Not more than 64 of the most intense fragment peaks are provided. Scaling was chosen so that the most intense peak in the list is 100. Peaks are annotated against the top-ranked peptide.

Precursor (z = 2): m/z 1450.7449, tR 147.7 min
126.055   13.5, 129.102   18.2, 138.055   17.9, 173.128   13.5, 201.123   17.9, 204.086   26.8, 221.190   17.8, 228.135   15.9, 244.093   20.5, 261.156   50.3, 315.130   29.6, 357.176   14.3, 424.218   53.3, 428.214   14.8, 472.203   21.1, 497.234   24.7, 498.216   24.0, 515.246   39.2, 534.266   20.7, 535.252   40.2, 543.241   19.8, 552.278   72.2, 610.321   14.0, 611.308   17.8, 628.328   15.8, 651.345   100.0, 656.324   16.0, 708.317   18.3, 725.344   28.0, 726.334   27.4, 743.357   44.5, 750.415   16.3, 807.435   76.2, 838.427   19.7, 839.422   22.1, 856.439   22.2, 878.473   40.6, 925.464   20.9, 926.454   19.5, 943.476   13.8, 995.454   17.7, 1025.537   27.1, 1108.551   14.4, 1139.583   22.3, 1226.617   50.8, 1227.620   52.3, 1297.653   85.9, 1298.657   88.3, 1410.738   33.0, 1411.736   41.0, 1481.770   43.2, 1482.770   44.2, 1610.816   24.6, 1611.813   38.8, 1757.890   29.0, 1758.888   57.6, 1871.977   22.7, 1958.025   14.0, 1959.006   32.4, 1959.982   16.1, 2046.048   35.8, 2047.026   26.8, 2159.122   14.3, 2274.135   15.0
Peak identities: y1-H2O = 129.10, a2 = 173.13, b2 = 201.12, internal VQ = 228.14, internal NE = 244.09, y2 = 261.16, internal ANE = 315.13, internal NEL = 357.18, y3 = 424.22, internal IANE = 428.21, internal NELD = 472.20, b5-H2O = 497.23, b5-NH3 = 498.22, b5 = 515.25, y4-H2O = 534.27, y4-NH3 = 535.25, y4 = 552.28, b6-H2O = 610.32, b6-NH3 = 611.31, b6 = 628.33, y5 = 651.35, b7-H2O = 725.34, b7-NH3 = 726.33, b7 = 743.36, y6 = 750.42, y7 = 807.44, b8-H2O = 838.43, b8-NH3 = 839.42, b8 = 856.44, y8 = 878.47, b9-H2O = 925.46, b9-NH3 = 926.45, b9 = 943.48, y9 = 1025.54, y10 = 1139.58, y11 = 1226.62, y11 isotope = 1227.62, y12 = 1297.65, y12 isotope = 1298.66, y13 = 1410.74, y13 isotope = 1411.74, y14 = 1481.77, y14 isotope = 1482.77, y15 = 1610.82, y15 isotope = 1611.81, y16 = 1757.89, y16 isotope = 1758.89
Peptide matches:
* SIANELDLSSLFEAIASNFAGVVQYNK (90%)
PTMs: none
Error: +5.1 ppm
Share of listed intensity explained: 83%
Bond coverage: 21 of 26
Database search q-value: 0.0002
From protein: Uncharacterized protein (5571390, A0A6I8TIH8)
Protein positions: 266-292
Species: Aedes aegypti
Observed mass: 2899.475 Da
Residues whose order the peaks leave open: S1-I2, A3-E5, S10-L11, N26-K27

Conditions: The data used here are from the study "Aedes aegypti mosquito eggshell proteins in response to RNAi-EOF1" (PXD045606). The sample originates from Aedes aegypti aegypti. Aedes aegypti females were injected with dsRNA against eggshell organizing factor 1 (EOF1) or a firefly luciferase control, then blood fed. Eggshells from mature follicles were isolated and their proteins compared by proteomics to find proteins changed by EOF1 knockdown. The sample: material: eggshell from mature ovarian follicles; extract: 6 M guanidine hydrochloride extraction, gel band; time: 4 days after blood meal. The digesting enzyme was trypsin. Instrument = Q Exactive Plus.